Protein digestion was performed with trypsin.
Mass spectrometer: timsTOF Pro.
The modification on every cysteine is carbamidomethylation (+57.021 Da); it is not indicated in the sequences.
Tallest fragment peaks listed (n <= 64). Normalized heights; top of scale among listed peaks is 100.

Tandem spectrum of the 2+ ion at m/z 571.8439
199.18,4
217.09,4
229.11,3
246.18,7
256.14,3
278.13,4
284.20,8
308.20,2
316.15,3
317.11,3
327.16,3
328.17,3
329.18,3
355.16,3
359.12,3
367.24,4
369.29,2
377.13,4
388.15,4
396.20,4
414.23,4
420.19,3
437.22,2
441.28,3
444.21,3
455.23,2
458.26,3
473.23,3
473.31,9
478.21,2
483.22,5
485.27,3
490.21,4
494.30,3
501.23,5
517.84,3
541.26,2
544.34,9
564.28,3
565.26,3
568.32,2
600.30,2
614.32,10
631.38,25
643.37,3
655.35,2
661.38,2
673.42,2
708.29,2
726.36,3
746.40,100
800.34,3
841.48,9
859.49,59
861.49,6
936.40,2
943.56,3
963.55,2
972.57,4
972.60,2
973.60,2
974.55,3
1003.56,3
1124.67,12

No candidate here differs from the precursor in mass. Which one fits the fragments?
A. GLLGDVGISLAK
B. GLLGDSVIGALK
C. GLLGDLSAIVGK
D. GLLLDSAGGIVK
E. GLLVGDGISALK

D; GLLLDSAGGIVK.

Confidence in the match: 99%
Peaks accounted for:
ion	m/z
y8+	746.40
y9+	859.49
y7+	631.38
y5+	473.31
y6+	544.34
y9-H2O+	841.48
b3+	284.20
y2+	246.18
y10+	972.57
b5-H2O+	494.30
internal-LDS	316.15